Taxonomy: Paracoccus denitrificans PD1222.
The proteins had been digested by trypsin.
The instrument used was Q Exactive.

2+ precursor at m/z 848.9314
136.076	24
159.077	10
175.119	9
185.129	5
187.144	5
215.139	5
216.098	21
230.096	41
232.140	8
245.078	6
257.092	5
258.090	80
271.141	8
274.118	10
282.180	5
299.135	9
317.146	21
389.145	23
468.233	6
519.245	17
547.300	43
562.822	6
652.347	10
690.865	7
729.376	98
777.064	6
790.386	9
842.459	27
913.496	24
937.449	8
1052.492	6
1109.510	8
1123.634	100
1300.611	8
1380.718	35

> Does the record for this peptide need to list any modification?
Yes. To be listed: carbamidomethylation on C6.

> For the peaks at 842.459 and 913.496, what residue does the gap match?
Peak-to-peak difference 71.037; matches alanine (A), residue mass 71.037.

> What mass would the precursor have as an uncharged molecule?
Mass (neutral) 1695.848 Da, computed as (m/z − 1.00728) × 2.

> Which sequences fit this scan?
- TGGTPC[+57.0215]PIALPIGAEDK (prob. 99%)

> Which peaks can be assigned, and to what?
1123.634: y11
729.376: y7
258.090: PC[+57.0215] internal
230.096: PC[+57.0215]-CO internal
1380.718: y13
842.459: y8
913.496: y9
317.146: b4
216.098: b3
519.245: y5
652.347: PC[+57.0215]PIAL internal
159.077: b2
299.135: b4-H2O
690.865: y13^2+
245.078: ED internal
185.129: IA internal
282.180: PIA internal

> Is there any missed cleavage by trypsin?
Zero missed sites.

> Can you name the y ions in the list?
y5, y7, y8, y9, y11 and y13.

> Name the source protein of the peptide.
Elongation factor G (fusA, A1B023), residues 168 to 184.

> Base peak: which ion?
That peak, m/z 1123.634, is y11: the last 11 residues (PIALPIGAEDK), charge 1+.